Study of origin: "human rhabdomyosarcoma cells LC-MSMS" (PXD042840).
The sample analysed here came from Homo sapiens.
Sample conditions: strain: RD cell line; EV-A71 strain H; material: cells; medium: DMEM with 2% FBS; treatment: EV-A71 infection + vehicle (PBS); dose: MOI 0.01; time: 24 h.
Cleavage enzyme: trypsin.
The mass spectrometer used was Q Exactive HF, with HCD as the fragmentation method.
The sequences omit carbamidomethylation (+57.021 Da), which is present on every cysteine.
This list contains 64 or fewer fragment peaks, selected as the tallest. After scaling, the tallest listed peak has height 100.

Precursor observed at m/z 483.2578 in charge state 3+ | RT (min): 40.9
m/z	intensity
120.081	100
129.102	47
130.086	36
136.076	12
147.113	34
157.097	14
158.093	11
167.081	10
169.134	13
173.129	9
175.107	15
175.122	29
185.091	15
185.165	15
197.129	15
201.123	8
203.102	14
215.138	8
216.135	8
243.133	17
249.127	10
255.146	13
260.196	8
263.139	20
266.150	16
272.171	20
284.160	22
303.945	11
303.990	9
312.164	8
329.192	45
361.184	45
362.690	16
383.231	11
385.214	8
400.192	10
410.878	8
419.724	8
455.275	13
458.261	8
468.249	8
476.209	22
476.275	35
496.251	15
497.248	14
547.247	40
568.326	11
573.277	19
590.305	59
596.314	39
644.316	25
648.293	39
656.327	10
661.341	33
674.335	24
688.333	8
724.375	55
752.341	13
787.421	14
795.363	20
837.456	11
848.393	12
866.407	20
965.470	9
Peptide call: SKLESELANFGPR (98%)
PTMs: none
Molecular formula: C63H102N18O21
Monoisotopic mass: 1446.7467 Da
Precursor mass error: +3.4 ppm
Bond coverage: 8 of 12
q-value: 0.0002
Species: Homo sapiens
Fragment ions: 120.08 [Imm-F]; 158.09 [y1-NH3]; 175.12 [y1]; 216.14 [b2]; 255.15 [y2-NH3]; 272.17 [y2]; 312.16 [y3-NH3]; 329.19 [y3]; 458.26 [b4]; 573.28 [y5-NH3]; 590.31 [y5]; 644.32 [y6-NH3]; 656.33 [b6-H2O]; 661.34 [y6]; 674.34 [b6]; 787.42 [b7]